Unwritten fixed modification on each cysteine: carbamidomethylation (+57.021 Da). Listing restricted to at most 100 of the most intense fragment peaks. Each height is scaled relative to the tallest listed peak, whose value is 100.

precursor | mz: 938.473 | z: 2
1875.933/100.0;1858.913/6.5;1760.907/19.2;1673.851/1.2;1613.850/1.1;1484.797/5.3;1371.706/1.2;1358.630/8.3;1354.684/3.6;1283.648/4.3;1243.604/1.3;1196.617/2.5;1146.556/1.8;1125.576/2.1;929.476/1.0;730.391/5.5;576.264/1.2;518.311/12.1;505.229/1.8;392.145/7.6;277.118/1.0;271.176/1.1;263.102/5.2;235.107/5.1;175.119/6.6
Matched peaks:
m/z 175.119: y(1) +R
m/z 518.311: y(4) +MVL
m/z 730.391: y(6) +PD
m/z 1371.706: y(12)
m/z 1484.797: y(13) +L
m/z 1613.850: y(14) +E
m/z 1760.907: y(15) +F
m/z 263.102: b(2) +DF
m/z 392.145: b(3) +E
m/z 505.229: b(4) +L
m/z 576.264: b(5) +A
m/z 1146.556: b(10)
m/z 1243.604: b(11) +P
m/z 1358.630: b(12) +D
m/z 271.176: y(2)-NH3
m/z 1125.576: y(9)-NH3
m/z 1196.617: y(10)-NH3
m/z 1283.648: y(11)-NH3
m/z 1354.684: y(12)-NH3
m/z 235.107: a(2)
m/z 1875.933: p
m/z 277.118: internal FE
Suggested sequence: DFELASAQQRPDMVLR
Posterior probability: 99%
Molecular formula: C80H130N24O26S
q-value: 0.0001

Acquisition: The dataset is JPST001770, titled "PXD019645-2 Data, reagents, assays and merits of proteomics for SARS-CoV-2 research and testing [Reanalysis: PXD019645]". The peptides result from digestion with trypsin. Acquired on Orbitrap Fusion Lumos.